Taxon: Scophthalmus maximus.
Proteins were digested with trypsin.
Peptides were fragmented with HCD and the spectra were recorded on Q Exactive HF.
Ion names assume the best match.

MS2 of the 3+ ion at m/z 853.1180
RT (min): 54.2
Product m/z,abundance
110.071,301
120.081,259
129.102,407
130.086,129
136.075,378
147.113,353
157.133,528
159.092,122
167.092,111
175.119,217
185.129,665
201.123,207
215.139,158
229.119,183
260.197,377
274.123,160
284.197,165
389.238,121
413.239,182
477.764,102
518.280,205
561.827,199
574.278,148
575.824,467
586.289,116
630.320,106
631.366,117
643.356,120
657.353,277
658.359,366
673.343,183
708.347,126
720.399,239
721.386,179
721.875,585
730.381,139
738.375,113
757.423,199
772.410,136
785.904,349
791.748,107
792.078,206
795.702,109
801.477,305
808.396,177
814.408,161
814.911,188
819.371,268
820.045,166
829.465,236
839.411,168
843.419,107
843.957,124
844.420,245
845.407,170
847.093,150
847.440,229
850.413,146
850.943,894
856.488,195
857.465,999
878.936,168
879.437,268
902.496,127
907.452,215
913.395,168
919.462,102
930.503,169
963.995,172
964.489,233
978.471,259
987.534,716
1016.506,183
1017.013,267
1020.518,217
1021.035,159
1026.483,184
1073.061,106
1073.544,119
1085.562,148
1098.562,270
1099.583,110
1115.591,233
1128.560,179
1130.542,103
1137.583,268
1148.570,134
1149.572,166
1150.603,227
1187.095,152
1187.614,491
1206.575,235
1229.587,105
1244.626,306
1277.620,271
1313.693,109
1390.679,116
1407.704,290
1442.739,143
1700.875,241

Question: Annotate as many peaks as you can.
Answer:
ion	m/z
y1	147.113
y2	260.197
y3	389.238
y4	518.280
y5	631.366
y7	801.477
y8	930.503
y9	987.534
y10	1115.591
y11	1244.626
y12	1407.704
y15	1700.875
y15 2+	850.943
y16 2+	919.462
y17 2+	1016.506
y18 2+	1073.061
y19 2+	1137.583
y20 2+	1187.095
b2	185.129
b3	284.197
b4	413.239
b6	720.399
b7	857.465
b8 2+	477.764
b10 2+	575.824
b11	1313.693
b11 2+	657.353
b12	1442.739
b12 2+	721.875
b13 2+	785.904
b14 2+	814.408
b15 2+	878.936
b16 2+	907.452
b17 2+	963.995
b18 2+	1020.518
b20 2+	1149.572
y1-H2O	129.102
y1-NH3	130.086
y10-NH3	1098.562
y12-NH3	1390.679
y19-H2O 2+	1128.560
a2	157.133
a7	829.465
prec-NH3 3+	847.440
internal-VE-CO	201.123
internal-VE	229.119
internal-PPVYE	586.289
immonium H	110.071
immonium Y	136.075
b14 2+ M+1	814.911
b15 2+ M+1	879.437
b17 2+ M+1	964.489
y17 2+ M+1	1017.013

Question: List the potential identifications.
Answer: ALVELH(cam)HPPVYEQGEGLLEELK
Confidence: 85%
Alternative assignments: none